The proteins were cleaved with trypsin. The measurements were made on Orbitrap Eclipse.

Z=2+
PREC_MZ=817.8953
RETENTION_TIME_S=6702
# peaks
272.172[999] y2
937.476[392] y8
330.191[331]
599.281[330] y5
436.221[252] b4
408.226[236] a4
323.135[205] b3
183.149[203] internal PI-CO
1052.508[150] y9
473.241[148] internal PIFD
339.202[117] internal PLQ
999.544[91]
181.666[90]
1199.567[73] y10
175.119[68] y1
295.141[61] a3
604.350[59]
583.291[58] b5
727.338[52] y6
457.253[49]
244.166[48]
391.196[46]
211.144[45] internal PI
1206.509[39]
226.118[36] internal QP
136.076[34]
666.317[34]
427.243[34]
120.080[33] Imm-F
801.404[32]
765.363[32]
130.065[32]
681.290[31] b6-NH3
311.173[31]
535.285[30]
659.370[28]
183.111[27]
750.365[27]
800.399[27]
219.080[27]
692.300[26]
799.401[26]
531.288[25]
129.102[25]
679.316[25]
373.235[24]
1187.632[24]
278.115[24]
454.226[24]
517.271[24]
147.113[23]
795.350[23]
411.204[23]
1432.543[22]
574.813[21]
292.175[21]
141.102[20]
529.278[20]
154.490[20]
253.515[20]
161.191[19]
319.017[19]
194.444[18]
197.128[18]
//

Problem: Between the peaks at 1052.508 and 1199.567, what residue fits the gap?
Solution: The spacing of 147.059 matches phenylalanine (F), whose residue mass is 147.068.

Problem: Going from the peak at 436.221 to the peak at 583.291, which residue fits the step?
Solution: The separation is 147.070, consistent with phenylalanine (F) at residue mass 147.068.

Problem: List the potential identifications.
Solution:
1. [Gln->pyro-Glu]-QNPIFDPLQPDDPR - 99%

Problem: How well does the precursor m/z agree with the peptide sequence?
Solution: With a calculated m/z of 817.8941, the error comes to +1.5 ppm.